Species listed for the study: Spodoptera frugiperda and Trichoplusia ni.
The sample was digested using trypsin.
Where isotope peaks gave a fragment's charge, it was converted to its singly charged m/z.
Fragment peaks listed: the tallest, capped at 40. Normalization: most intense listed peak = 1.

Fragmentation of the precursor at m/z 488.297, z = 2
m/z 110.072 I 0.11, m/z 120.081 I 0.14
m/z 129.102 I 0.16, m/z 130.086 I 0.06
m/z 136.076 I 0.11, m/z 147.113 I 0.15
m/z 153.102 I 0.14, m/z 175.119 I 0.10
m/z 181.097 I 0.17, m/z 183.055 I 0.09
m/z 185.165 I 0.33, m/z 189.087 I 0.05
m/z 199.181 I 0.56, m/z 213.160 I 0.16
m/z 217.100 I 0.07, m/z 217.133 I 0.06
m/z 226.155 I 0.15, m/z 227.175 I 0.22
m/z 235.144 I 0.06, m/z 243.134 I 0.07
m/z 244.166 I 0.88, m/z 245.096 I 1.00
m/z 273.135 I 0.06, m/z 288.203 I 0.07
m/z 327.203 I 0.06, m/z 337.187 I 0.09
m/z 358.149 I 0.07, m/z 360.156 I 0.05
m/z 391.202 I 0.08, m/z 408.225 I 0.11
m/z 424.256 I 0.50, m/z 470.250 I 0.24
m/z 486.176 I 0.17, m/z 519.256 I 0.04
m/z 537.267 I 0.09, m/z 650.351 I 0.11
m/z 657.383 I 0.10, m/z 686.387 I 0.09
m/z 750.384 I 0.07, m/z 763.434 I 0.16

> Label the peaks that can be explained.
147.113  y1 +K
337.187  y2 +W(kyn)
408.225  y3 +A
537.267  y4 +E
650.351  y5 +L
763.434  y6 +L
213.160  b2 +VL
129.102  y1-18
130.086  y1-17
391.202  y3-17
519.256  y4-18
185.165  a2

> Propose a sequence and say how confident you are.
VLLLEAW(kyn)K (probable, 90%)

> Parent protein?
SFRICE_004435 (SFRICE_004435, A0A2H1VMH2, Spodoptera frugiperda), residues 589 to 596 (not unique: other genes encoding it, 2).

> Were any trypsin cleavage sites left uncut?
No missed cleavages.